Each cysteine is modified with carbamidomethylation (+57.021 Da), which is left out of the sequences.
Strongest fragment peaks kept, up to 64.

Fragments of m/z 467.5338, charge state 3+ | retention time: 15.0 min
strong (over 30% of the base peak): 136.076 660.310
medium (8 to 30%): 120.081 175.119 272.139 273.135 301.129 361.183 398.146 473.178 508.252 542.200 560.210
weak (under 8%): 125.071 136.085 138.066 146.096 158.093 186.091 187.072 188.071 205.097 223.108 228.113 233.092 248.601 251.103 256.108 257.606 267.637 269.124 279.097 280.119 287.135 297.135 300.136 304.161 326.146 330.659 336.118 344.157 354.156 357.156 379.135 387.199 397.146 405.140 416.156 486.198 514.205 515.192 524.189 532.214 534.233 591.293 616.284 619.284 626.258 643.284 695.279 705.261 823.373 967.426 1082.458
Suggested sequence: HYDGSYST(-h2o)FGER
Reliability: 0.75
Also possible: HYDGSYS(-h2o)TFGER [0.10]
Same sequence; the site is what is uncertain.
Assigned peaks (first sequence):
120.081 → Imm-F
136.076 → Imm-Y
158.093 → y1-17
175.119 → y1
187.072 → GE internal
205.097 → FG internal
223.108 → SY-28 internal
233.092 → SY-18 internal
251.103 → SY internal
273.135 → a2
279.097 → YD internal
287.135 → y2-17
301.129 → b2
304.161 → y2
330.659 → y6-18(2+)
336.118 → YDG internal
344.157 → y3-17
361.183 → y3
398.146 → b3-18
416.156 → b3
473.178 → b4
508.252 → y4
532.214 → a5
542.200 → b5-18
560.210 → b5
591.293 → y5
660.310 → y6-18
705.261 → b6-18
823.373 → y7-18
967.426 → y9-18
1082.458 → y10-18

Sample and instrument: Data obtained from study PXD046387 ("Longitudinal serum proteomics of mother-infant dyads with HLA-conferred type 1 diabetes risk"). Sample source (organism): Homo sapiens. The sample: material: serum; clinical group: HLA-conferred type 1 diabetes risk. For digestion, trypsin was used. How were the spectra acquired? On Q Exactive HF, using HCD.